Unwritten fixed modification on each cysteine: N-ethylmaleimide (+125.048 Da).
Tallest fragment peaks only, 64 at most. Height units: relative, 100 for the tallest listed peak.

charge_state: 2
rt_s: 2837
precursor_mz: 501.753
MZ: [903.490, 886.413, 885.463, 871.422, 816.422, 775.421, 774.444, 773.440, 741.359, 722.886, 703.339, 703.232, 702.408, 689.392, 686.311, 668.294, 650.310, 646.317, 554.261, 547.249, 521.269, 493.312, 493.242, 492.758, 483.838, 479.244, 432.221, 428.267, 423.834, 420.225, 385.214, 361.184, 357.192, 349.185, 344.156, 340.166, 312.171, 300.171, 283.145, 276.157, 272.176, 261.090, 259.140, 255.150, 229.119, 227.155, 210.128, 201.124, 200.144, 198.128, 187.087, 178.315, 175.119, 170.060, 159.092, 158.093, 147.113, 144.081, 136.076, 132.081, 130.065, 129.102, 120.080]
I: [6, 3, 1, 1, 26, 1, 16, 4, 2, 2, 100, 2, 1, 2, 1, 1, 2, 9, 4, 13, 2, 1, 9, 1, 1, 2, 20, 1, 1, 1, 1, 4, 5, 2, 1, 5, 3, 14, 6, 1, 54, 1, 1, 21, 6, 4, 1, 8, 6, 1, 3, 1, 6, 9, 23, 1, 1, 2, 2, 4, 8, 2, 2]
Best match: WLGVDAGER
Probability: 99%
Other possibilities: none in contention
Molecular formula: C44H67N13O14 | Matched intensity: 64% | Observed mass: 1001.491 Da | Residues whose order the peaks leave open: G7-E8
Interpreted peaks: y1-NH3 at 158.093; imm. W at 159.092; y1 at 175.119; a2 at 272.176; b2 at 300.171; y3-NH3 at 344.156; b3 at 357.192; y3 at 361.184; y4 at 432.221; precursor-NH3++ at 493.242; y5 at 547.249; y6 at 646.317; y7-NH3 at 686.311; y7 at 703.339; y8 at 816.422

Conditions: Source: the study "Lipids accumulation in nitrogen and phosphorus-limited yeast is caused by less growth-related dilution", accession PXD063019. Species listed for the study: Yarrowia lipolytica and Rhodotorula toruloides. The peptides result from digestion with trypsin. The fragmentation method was HCD.